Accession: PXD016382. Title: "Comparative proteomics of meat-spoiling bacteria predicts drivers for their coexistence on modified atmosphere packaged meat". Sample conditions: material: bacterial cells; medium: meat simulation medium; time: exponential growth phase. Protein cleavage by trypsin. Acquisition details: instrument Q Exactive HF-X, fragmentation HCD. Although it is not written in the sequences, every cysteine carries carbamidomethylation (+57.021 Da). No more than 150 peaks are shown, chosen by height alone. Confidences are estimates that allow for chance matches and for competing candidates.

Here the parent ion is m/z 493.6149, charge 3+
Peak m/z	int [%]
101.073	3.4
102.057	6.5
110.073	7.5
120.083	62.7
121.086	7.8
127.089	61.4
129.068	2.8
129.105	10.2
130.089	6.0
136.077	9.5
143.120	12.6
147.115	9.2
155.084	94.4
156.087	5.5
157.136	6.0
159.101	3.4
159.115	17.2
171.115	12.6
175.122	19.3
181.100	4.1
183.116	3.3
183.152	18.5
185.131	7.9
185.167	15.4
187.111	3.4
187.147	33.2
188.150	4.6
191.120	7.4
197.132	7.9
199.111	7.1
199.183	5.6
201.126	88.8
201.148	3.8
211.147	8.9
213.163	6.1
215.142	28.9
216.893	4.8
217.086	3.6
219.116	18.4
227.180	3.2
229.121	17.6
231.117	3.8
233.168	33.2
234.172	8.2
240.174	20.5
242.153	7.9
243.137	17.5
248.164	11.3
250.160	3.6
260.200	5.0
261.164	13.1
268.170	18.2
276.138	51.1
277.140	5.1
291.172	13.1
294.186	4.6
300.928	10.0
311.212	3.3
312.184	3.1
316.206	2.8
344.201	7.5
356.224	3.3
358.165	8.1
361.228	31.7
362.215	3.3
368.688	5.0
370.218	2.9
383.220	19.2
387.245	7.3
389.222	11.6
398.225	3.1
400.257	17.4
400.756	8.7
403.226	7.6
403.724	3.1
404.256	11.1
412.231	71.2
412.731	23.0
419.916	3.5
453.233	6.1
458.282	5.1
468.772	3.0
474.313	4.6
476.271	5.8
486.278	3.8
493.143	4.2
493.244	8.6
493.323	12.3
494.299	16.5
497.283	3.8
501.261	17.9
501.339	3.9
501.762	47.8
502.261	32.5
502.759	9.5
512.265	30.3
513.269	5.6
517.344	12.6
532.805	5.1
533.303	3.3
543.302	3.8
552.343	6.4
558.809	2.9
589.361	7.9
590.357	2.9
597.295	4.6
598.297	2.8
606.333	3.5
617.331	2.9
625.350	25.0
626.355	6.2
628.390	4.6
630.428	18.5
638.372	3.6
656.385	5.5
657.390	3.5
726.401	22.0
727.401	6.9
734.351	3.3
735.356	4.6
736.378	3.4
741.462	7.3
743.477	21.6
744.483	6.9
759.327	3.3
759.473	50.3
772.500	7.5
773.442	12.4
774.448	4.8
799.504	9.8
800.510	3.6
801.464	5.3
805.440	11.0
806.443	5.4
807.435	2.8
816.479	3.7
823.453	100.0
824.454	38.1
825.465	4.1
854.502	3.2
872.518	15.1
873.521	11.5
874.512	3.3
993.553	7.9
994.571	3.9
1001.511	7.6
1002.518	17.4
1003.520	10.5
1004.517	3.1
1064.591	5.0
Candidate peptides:
  GPIFAGLPTLEAHR - 99%
Mods: none
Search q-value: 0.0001
Labelled peaks:
- 102.06: E immonium
- 110.07: H immonium
- 120.08: F immonium
- 121.09: F immonium 13C
- 127.09: a2
- 155.08: b2
- 156.09: b2 13C
- 175.12: y1
- 240.17: a3
- 242.15: int AGL
- 250.16: b3-H2O
- 268.17: b3
- 276.14: int FAG
- 277.14: int FAG 13C
- 312.18: y2
- 383.22: y3
- 389.22: int IFAG
- 403.23: y7-H2O 2+
- 403.72: y7-H2O 2+ 13C
- 412.23: y7 2+
- 412.73: y7 2+ 13C
- 458.28: a5
- 468.77: y8 2+
- 486.28: b5
- 497.28: y9 2+
- 512.27: y4
- 513.27: y4 13C
- 532.81: y10 2+
- 533.30: y10 2+ 13C
- 543.30: b6
- 606.33: y11 2+
- 625.35: y5
- 626.36: y5 13C
- 628.39: a7
- 638.37: b7-H2O
- 656.39: b7
- 657.39: b7 13C
- 726.40: y6
- 727.40: y6 13C
- 805.44: y7-H2O
- 806.44: y7-H2O 13C
- 823.45: y7
- 824.45: y7 13C
- 825.47: y7 13C2
- 993.55: y9
- 1064.59: y10
Further peaks fit a co-eluting peptide: DIEILLGSK, 2+, precursor 494.30. Ions: y1 147.12, b2 229.12, y3 291.17, b3 358.17, y4 404.26, y5 517.34, y6 630.43, y7 759.47